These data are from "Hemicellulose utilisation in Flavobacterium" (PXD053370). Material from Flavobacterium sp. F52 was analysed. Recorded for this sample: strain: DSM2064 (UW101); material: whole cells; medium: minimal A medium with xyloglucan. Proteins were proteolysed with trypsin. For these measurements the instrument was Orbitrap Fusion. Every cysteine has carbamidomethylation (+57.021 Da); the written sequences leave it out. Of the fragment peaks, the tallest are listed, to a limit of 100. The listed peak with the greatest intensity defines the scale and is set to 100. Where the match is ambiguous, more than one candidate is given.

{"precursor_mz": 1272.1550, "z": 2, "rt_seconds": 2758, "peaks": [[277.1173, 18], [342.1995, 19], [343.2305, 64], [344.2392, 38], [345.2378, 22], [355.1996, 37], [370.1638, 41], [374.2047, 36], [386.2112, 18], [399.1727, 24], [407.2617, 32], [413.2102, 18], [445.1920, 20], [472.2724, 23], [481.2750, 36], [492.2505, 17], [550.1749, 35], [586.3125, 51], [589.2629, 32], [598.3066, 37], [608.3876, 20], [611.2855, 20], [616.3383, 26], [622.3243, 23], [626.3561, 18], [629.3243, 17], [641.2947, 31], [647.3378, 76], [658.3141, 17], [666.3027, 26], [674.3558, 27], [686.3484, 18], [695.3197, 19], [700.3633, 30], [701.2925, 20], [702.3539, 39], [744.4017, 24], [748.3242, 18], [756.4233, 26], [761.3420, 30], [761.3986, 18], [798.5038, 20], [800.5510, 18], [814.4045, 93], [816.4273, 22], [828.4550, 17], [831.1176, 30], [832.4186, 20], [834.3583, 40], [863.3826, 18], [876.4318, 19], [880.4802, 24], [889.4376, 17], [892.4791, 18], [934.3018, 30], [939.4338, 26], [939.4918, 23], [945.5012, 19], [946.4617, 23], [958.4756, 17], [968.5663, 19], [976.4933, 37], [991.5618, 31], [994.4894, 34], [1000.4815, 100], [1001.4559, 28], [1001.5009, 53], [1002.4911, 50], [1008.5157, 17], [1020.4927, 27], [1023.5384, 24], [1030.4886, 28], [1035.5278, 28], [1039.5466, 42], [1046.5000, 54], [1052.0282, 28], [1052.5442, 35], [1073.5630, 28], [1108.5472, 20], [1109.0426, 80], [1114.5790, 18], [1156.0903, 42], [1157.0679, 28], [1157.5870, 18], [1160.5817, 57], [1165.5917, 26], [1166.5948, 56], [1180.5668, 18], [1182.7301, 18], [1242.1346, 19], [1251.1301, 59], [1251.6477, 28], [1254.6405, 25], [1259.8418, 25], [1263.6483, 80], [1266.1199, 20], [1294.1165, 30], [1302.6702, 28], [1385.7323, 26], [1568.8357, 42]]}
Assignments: 343.2305: y3 +PVK; 586.3125: y5 +EN; 700.3633: y6 +N; 814.4045: y7 +N; 1000.4815: y8 +W; 1568.8357: y14; 1108.5472: y20++; 1046.5000: b10; 1156.0903: y21-H2O++; 481.2750: b5-H2O; 629.3243: b6-NH3; 1263.6483: p-NH3++
Suggested sequence: TLINGFDDVALLGTIWNNENPVK (fairly confident, 90%)
Modified residues: none; Molecular formula: C115H179N29O36; Mass error: -4.4 ppm; Matched intensity: 20%; Bond coverage: 8 of 22; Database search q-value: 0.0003; Order taken from the database: T1-I3, N4-V9, L11-I15, E19-N20, P21-K23